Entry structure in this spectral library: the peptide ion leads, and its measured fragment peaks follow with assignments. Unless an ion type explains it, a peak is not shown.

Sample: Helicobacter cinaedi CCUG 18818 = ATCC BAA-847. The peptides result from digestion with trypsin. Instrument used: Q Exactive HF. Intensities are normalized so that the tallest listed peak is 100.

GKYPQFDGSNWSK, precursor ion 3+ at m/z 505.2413
101.071/10 imm. Q
120.081/100 imm. F
127.050/10 GS-H2O internal
129.102/72 y1-H2O+
130.087/10 y1-NH3+
136.076/27 imm. Y
145.061/6 GS internal
147.113/18 y1+
159.092/17 imm. W
169.097/5 b2-NH3+
186.124/35 b2+
198.124/6 PQ-CO internal
216.134/6 y2-H2O+
226.119/24 PQ internal
234.145/34 y2+
235.107/6 FD-CO internal
259.105/6 GSN internal
261.124/9 YP internal
263.103/8 FD internal
331.177/22 b3-H2O+
349.188/37 b3+
389.180/4 y10+++
420.225/20 y3+
446.242/6 b4+
534.268/12 y4+
556.291/7 b5-H2O+
574.299/14 b5+
621.300/10 y5+
678.321/45 y6+
775.335/9 y7-H2O+
776.326/5 y7-NH3+
793.348/33 y7+
922.403/5 y8-H2O+
940.416/15 y8+
Estimated confidence: 0.99